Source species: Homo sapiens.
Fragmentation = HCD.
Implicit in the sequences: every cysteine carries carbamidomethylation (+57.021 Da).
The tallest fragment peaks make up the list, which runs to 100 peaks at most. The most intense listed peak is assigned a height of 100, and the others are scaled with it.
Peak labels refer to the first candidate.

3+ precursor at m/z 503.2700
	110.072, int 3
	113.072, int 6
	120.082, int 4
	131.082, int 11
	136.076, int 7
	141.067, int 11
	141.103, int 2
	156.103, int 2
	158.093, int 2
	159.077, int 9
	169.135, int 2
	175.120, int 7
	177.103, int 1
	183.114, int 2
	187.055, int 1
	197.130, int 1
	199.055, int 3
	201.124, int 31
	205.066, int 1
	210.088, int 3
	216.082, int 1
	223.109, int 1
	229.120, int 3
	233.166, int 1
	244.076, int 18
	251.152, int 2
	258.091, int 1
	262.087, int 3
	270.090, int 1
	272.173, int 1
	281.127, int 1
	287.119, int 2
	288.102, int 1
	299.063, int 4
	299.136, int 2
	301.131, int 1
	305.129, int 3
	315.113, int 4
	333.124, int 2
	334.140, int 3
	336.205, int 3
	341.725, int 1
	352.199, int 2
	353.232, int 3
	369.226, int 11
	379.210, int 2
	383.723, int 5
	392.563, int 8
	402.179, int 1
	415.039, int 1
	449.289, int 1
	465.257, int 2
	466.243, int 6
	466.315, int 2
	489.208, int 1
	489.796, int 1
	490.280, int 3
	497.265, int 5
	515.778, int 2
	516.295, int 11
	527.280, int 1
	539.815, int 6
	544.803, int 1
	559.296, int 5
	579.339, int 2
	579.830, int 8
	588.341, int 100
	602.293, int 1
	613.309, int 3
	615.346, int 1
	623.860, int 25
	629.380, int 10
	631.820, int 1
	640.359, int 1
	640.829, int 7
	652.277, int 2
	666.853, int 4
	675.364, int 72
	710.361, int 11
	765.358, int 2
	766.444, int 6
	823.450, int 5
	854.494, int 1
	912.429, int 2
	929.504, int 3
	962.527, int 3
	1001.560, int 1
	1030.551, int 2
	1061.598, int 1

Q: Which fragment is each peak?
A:
120.082	F immonium
158.093	y_1-NH3
169.135	int PV-CO
175.120	y_1
197.130	int PV
244.076	b_2-H2O
262.087	b_2
305.129	a_3
315.113	b_3-H2O
333.124	b_3
353.232	int PVR
379.210	y_3
392.563	y_10^3
466.243	y_4
466.315	int PVRL
490.280	y_8^2
497.265	precursor-H2O^3
539.815	y_9^2
579.339	y_10-H2O^2
579.830	y_10-NH3^2
588.341	y_10^2
613.309	y_5
615.346	y_11-NH3^2
623.860	y_11^2
710.361	y_6
823.450	y_7
962.527	y_8-NH3
1061.598	y_9-NH3

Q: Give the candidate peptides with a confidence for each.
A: TCAPVRLPFSGFR (probable)
Probable co-eluting peptide: DIYSTYHLFPPR [z=3] - b_2 229.120, y_2 272.173, y_3 369.226, y_4 516.295, y_5 629.380, y_6 766.444, y_7 929.504, y_8 1030.551